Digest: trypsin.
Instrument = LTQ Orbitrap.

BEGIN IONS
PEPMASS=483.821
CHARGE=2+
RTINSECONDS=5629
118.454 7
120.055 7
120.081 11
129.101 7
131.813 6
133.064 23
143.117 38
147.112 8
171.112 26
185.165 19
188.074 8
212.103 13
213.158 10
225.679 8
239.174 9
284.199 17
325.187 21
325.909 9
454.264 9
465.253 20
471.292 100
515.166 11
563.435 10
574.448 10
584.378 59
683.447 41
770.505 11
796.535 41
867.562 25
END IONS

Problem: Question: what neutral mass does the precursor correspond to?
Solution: By the relation M = (m/z − 1.00728) × 2, M is 965.627 Da.

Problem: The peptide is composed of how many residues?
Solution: Its length is 9 residues.

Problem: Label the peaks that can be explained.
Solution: 143.117 = a2; 147.112 = y1; 171.112 = b2; 185.165 = internal-LV-CO; 212.103 = internal-PN; 213.158 = internal-LV; 284.199 = b3; 325.187 = internal-LPN; 454.264 = y4-NH3; 471.292 = y4; 584.378 = y5; 683.447 = y6; 796.535 = y7; 867.562 = y8

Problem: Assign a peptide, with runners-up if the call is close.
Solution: VALVLPNLK
Assignment confidence: 99%

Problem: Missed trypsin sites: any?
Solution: Missed sites: 0.

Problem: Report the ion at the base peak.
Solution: What appears at m/z 471.292 is y4, namely the last 4 residues (PNLK), charge 1+.